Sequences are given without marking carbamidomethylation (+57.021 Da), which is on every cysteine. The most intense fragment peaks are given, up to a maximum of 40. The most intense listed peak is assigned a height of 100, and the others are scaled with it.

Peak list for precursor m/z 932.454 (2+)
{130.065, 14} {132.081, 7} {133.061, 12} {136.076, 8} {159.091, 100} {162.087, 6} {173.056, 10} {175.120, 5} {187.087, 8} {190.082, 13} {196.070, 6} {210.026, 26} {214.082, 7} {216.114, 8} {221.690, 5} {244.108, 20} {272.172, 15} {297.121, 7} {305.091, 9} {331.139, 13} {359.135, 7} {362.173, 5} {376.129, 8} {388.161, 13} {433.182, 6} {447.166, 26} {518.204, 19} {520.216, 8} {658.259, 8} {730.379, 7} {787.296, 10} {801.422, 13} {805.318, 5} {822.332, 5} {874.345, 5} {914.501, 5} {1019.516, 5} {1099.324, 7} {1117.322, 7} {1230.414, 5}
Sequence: [Gln->pyro-Glu]-QQGYTNFQIAAQDLQR
Confidence: 0.90
Other possibilities: none found
Chemical formula: C81H122N24O27
Bonds covered: 6 of 15
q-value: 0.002
Neutral mass: 1862.893 Da
Assignments:
- immonium Y, 136.076
- y1, 175.120
- b3, 297.121
- b6-NH3, 658.259
- y6, 730.379
- y7, 801.422
- b7-NH3, 805.318
- b7, 822.332
- y8, 914.501

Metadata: The protease used was trypsin. Mass spectrometer: Orbitrap Fusion. Peaks come from MaxQuant's processed lists, in which most multiply charged fragments are given as 1+.